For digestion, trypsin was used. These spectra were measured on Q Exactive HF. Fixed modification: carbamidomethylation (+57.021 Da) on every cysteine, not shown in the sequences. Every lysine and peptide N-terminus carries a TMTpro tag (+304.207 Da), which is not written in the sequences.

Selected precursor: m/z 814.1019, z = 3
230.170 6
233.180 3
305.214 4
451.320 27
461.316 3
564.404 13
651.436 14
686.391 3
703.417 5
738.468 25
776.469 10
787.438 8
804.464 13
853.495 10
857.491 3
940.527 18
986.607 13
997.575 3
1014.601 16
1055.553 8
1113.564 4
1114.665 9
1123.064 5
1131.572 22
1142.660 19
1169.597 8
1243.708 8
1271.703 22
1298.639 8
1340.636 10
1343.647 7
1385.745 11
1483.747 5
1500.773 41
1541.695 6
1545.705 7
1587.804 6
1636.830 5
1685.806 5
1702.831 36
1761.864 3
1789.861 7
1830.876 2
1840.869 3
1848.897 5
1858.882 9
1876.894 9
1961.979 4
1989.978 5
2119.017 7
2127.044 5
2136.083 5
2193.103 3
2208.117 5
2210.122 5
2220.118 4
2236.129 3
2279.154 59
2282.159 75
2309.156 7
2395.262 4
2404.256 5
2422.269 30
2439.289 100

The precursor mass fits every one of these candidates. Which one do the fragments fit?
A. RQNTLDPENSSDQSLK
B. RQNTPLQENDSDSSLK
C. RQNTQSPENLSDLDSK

Option B.

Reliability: 99%
Peak assignments: 305.214 = whole tag; 451.320 = y1; 461.316 = b1; 564.404 = y2; 651.436 = y3; 686.391 = b3-NH3; 703.417 = b3; 738.468 = y4; 776.469 = a4; 787.438 = b4-NH3; 804.464 = b4; 853.495 = y5; 940.527 = y6; 986.607 = a6; 997.575 = b6-NH3; 1014.601 = b6; 1055.553 = y7; 1114.665 = a7; 1142.660 = b7; 1169.597 = y8; 1243.708 = a8; 1271.703 = b8; 1298.639 = y9; 1385.745 = b9; 1483.747 = b10-NH3; 1500.773 = b10; 1587.804 = b11; 1636.830 = y12; 1685.806 = b12-NH3; 1702.831 = b12; 1761.864 = a13; 1789.861 = b13; 1848.897 = a14; 1858.882 = b14-H2O; 1876.894 = b14; 1961.979 = y15-H2O; 1989.978 = b15